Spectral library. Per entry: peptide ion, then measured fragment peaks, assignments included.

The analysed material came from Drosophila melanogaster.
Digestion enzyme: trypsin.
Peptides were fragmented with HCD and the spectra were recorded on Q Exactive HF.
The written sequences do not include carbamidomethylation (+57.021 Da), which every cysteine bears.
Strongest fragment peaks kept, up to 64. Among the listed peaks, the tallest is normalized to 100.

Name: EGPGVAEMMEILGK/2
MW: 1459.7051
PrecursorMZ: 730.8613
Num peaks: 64
110.072 7
120.081 10
129.103 33 y(1)-H2O
136.076 12
147.113 20 y(1)
155.082 34
173.092 10
173.129 10
175.120 18
186.123 9 y(2)-H2O
199.181 10
201.123 12
204.134 41 y(2)
217.135 11
226.155 11
227.175 8
245.130 6
250.119 7
254.151 19 internal-PGV
261.091 7
262.123 7
266.114 36 b(3)-H2O
283.177 9
288.203 64
295.141 37
296.108 20
302.753 9
317.219 32 y(3)
323.136 51 b(4)-H2O
341.145 6 b(4)
394.208 55
412.220 9 a(5)
416.080 7
416.145 6
422.204 24 b(5)-H2O
430.301 10 y(4)
440.221 6 b(5)
474.266 9
493.242 9 b(6)-H2O
545.332 17
546.192 33
546.337 45
588.735 9
592.216 24
603.313 24
637.831 24 y(12)^2+
690.381 9 y(6)
705.292 11
716.400 20
787.436 19
821.425 11 y(7)
845.349 8
874.467 59
901.492 8
950.473 36 y(8)
987.555 21
1021.508 100 y(9)
1063.383 6
1074.353 10
1091.374 43
1131.621 6
1177.590 12 y(11)
1204.454 10
1215.555 8
Confidence in the match: 99%

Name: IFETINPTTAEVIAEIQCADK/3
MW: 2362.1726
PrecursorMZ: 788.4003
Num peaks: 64
173.092 9 internal-TA
183.113 3
185.129 6 internal-IA
199.181 4
201.087 15 internal-AE
212.104 7 internal-NP
215.138 4 internal-TI
233.165 41 a(2)
242.150 9 internal-IQ
243.108 4
261.160 28 b(2)
262.139 15 y(2)
277.118 4 internal-FE
300.156 3 internal-PTT
302.134 7 y(5)-H2O^2+
314.170 9 internal-IAE
333.176 10 y(3)
347.103 8 internal-CAD
353.182 4
360.156 8 internal-FET-H2O
378.169 8 internal-FET
385.253 3
390.202 10 b(3)
473.239 12 b(4)-H2O
491.253 19 b(4)
493.206 44 y(4)
500.238 20 internal-PTTAE
535.780 9
586.320 9 b(5)-H2O
599.304 14 internal-PTTAEV
603.262 13 y(5)-H2O
604.238 18 y(5)-NH3
604.336 8 b(5)
614.280 13
621.266 26 y(5)
700.367 8 b(6)-H2O
701.359 3 b(6)-NH3
713.354 8
716.366 4
718.378 18 b(6)
734.350 43 y(6)
794.414 9
826.415 3
828.378 3
829.443 10
845.383 4 y(7)-H2O
863.392 58 y(7)
916.454 4
934.431 100 y(8)
936.426 13
941.482 11
942.532 9
957.461 4
999.519 4 b(9)-H2O
1047.519 52 y(9)
1070.546 12 b(10)-H2O
1146.589 18 y(10)
1199.593 7 b(11)-H2O
1200.593 8 b(11)-NH3
1217.595 15 b(11)
1275.628 9 y(11)
1316.670 8 b(12)
1346.664 7 y(12)
1447.690 4 y(13)
Confidence in the match: 99%

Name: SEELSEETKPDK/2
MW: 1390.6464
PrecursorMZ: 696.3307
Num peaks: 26
119.889 4
119.899 5
126.173 5
126.192 4
126.203 4
128.724 3
129.102 4 y(1)-H2O
130.087 3 y(1)-NH3
147.113 4 y(1)
154.237 5
189.087 6 a(2)
217.082 20 b(2)
218.472 100
259.661 4
288.201 4
346.123 19 b(3)
359.195 6 y(3)
430.341 5
430.905 7
430.964 4
441.330 4
481.638 4
616.677 5
717.374 5 y(6)
933.454 9 y(8)
1046.527 4 y(9)
Confidence in the match: 99%

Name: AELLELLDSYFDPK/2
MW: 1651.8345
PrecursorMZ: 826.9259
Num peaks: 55
116.730 4
119.405 6
119.417 4
119.426 5
120.081 6 immonium F
125.826 4
126.206 5
126.218 5
126.235 4
129.102 15 y(1)-H2O
136.076 7 immonium Y
154.265 5
162.515 4
173.092 21 a(2)
185.068 4
199.181 18 internal-LL-CO
201.087 74 b(2)
215.138 6 internal-EL-CO
226.153 7 y(2)-H2O
227.177 15 internal-LL
243.133 28 internal-EL
244.166 100 y(2)
256.281 4
273.885 4
274.285 9
302.770 7
314.170 68 b(3)
330.127 4
344.494 5
348.120 6
356.217 24 internal-ELL
359.191 5 y(3)
382.232 4
416.864 5
416.939 6
427.253 4 b(4)
443.215 7
506.265 5 y(4)
538.288 5 b(5)-H2O
556.297 8 b(5)
616.360 5
624.358 6
693.383 5
741.310 8
756.356 19 y(6)
758.237 7
811.353 5
854.382 5
871.390 30 y(7)
984.481 37 y(8)
985.457 16
1097.542 27 y(9)
1226.589 25 y(10)
1667.721 18
1668.174 6
Confidence in the match: 99%